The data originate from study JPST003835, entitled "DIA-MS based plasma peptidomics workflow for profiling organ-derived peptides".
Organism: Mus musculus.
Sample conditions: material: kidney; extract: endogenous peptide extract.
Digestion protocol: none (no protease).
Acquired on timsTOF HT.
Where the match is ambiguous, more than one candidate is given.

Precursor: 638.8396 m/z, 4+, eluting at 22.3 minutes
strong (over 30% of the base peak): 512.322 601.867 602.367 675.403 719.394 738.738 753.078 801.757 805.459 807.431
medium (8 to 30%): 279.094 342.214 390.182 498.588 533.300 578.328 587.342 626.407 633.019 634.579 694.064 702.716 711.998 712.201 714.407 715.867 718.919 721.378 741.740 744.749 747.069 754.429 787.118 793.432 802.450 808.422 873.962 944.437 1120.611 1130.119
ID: AVNKVIKSYAKFSATPRYMTYN (very likely, 90%)
Modified residues: none | Theoretical neutral mass: 2551.3257 Da | Precursor error: +1.4 ppm | Share of listed intensity explained: 48% | Bond coverage: 9 of 21 | Protein match: 26S proteasome regulatory subunit 7 (Psmc2, P46471) | Residues: 412-433 | Species: Mus musculus | Neutral mass: 2551.329 Da
Explained peaks: 944.437 (y7), 512.322 (b5), 601.867 (b11(2+)), 675.403 (b12(2+)), 718.919 (b13(2+)), 754.429 (b14(2+)), 719.394 (b19(3+)), 753.078 (b20(3+)), 807.431 (b21(3+)), 279.094 (y2-NH3), 1120.611 (b20-NH3(2+)), 634.579 (precursor-NH3(4+)), 342.214 (VNK internal), 602.367 (b11(2+) iso1)